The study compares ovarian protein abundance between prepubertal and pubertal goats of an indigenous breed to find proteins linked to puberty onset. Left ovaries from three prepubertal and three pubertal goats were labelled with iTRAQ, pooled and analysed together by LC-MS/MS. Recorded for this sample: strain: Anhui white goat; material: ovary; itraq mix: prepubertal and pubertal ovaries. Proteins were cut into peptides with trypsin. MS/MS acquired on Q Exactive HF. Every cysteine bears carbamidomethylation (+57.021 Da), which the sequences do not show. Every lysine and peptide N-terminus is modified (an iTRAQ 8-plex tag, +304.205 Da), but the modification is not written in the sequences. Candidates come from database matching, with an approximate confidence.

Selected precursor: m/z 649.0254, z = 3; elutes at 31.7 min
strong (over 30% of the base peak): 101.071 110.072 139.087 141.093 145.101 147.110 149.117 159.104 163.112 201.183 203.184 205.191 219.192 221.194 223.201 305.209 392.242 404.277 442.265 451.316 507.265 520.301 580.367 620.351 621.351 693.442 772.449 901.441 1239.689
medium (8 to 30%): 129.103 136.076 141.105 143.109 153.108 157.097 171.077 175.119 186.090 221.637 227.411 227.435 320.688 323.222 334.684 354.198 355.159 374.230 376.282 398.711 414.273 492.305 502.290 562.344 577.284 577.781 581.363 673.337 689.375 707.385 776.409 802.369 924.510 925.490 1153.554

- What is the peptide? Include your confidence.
  SDISSSSQGVIEK 99%

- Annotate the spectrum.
  101.07	immonium Q
305.21	cleaved tag
392.24	b1
451.32	y1
507.27	b2
562.34	y2-H2O
620.35	b3
689.38	b4-H2O
693.44	y3
707.39	b4
776.41	b5-H2O
1153.55	b9

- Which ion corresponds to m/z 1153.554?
  The peak at m/z 1153.554 belongs to b9, i.e. the first 9 residues (SDISSSSQG), charge 1+.